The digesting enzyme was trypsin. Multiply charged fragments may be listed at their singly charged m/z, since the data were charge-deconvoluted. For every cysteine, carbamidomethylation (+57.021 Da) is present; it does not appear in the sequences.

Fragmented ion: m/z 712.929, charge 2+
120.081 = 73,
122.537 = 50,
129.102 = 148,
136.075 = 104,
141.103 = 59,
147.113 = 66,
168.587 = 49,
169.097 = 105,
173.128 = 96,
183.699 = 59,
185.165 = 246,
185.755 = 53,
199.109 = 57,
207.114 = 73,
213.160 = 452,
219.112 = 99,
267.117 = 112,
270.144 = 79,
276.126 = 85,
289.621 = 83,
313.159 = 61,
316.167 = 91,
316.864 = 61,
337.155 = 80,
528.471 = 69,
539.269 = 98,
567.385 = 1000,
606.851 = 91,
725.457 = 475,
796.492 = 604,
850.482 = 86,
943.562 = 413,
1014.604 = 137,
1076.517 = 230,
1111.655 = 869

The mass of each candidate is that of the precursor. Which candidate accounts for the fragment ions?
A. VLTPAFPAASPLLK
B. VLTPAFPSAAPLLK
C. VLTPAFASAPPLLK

C (VLTPAFASAPPLLK). Matches (b and y ions) = 7 for A, 7 for B and 9 for C.

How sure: high
Explained peaks:
120.081,imm. F
129.102,y1-H2O
141.103,int(PA-CO)
147.113,y1
169.097,int(PA)
185.165,a2
199.109,int(TP)
213.160,b2
219.112,int(AF)
270.144,int(TPA)
316.167,int(PAF)
567.385,y5
606.851,y12²⁺
725.457,y7
796.492,y8
943.562,y9
1014.604,y10
1111.655,y11